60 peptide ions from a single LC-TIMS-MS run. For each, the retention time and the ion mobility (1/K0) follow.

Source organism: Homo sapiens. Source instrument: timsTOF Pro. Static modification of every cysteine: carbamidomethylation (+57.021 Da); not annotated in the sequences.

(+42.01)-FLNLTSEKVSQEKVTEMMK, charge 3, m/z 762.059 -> 1/K0 1.008, RT 76.9 min
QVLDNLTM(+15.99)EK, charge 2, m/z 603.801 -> 1/K0 0.915, RT 41.0 min
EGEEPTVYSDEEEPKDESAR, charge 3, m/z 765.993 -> 1/K0 0.893, RT 33.9 min
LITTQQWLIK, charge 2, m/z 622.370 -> 1/K0 0.932, RT 64.5 min
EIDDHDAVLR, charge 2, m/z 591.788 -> 1/K0 0.894, RT 31.0 min
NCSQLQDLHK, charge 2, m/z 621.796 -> 1/K0 0.922, RT 21.9 min
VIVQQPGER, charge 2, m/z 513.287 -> 1/K0 0.832, RT 25.2 min
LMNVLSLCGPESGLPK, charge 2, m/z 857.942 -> 1/K0 1.079, RT 76.3 min
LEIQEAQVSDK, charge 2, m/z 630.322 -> 1/K0 0.929, RT 37.5 min
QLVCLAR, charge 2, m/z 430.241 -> 1/K0 0.790, RT 36.0 min
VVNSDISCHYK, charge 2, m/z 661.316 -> 1/K0 0.965, RT 23.7 min
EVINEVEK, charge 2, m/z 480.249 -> 1/K0 0.846, RT 27.3 min
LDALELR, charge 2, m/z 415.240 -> 1/K0 0.773, RT 39.8 min
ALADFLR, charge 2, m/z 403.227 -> 1/K0 0.775, RT 53.6 min
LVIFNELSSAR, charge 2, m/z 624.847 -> 1/K0 0.916, RT 67.2 min
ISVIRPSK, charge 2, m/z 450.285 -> 1/K0 0.815, RT 22.5 min
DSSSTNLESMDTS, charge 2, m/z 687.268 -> 1/K0 0.960, RT 43.1 min
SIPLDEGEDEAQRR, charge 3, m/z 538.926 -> 1/K0 0.807, RT 33.3 min
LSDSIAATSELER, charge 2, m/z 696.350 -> 1/K0 0.972, RT 47.2 min
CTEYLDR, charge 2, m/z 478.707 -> 1/K0 0.816, RT 24.0 min
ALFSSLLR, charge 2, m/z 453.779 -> 1/K0 0.820, RT 67.6 min
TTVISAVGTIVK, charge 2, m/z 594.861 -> 1/K0 0.915, RT 61.8 min
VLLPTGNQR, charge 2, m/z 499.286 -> 1/K0 0.823, RT 34.2 min
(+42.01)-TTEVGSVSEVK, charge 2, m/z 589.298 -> 1/K0 0.933, RT 44.8 min
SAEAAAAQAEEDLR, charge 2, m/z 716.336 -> 1/K0 0.992, RT 42.8 min
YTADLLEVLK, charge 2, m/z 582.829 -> 1/K0 0.895, RT 75.6 min
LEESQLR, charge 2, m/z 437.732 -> 1/K0 0.788, RT 23.9 min
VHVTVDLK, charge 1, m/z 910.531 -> 1/K0 1.102, RT 31.5 min
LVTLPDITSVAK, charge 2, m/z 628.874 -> 1/K0 0.942, RT 71.1 min
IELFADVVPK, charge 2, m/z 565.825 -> 1/K0 0.888, RT 72.3 min
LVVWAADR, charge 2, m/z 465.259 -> 1/K0 0.817, RT 46.1 min
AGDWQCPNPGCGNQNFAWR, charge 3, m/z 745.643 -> 1/K0 0.882, RT 58.3 min
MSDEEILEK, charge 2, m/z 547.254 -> 1/K0 0.854, RT 37.7 min
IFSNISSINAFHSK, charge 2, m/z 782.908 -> 1/K0 1.099, RT 54.6 min
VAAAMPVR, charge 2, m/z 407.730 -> 1/K0 0.761, RT 28.7 min
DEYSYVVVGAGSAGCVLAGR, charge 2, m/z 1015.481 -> 1/K0 1.159, RT 72.8 min
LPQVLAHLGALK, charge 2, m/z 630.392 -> 1/K0 0.969, RT 63.0 min
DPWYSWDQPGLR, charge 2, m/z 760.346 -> 1/K0 1.009, RT 72.5 min
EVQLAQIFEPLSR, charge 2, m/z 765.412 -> 1/K0 1.013, RT 86.1 min
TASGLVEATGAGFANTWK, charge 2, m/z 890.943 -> 1/K0 1.099, RT 67.0 min
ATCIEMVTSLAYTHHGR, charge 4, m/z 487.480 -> 1/K0 0.781, RT 52.4 min
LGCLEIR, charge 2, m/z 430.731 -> 1/K0 0.810, RT 41.0 min
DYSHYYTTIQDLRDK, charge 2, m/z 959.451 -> 1/K0 1.193, RT 52.0 min
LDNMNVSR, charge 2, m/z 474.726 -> 1/K0 0.804, RT 24.4 min
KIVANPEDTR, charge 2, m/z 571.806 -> 1/K0 0.919, RT 19.3 min
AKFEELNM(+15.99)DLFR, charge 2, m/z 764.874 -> 1/K0 1.026, RT 57.2 min
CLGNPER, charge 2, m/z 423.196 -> 1/K0 0.785, RT 14.8 min
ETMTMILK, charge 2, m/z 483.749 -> 1/K0 0.835, RT 49.0 min
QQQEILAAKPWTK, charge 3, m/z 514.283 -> 1/K0 0.849, RT 42.6 min
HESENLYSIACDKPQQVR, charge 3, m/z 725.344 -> 1/K0 0.914, RT 39.6 min
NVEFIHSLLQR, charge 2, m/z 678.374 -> 1/K0 0.995, RT 61.4 min
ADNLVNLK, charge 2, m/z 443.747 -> 1/K0 0.793, RT 36.1 min
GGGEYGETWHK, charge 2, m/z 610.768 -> 1/K0 0.905, RT 21.9 min
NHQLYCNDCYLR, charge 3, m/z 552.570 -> 1/K0 0.820, RT 35.1 min
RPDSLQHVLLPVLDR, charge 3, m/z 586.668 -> 1/K0 0.870, RT 64.5 min
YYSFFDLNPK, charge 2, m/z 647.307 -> 1/K0 0.957, RT 74.1 min
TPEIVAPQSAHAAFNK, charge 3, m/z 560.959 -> 1/K0 0.884, RT 41.9 min
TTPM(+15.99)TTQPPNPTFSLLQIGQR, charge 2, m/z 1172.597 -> 1/K0 1.270, RT 77.9 min
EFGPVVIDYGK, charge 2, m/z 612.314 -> 1/K0 0.880, RT 61.2 min
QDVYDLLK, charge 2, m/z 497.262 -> 1/K0 0.853, RT 59.0 min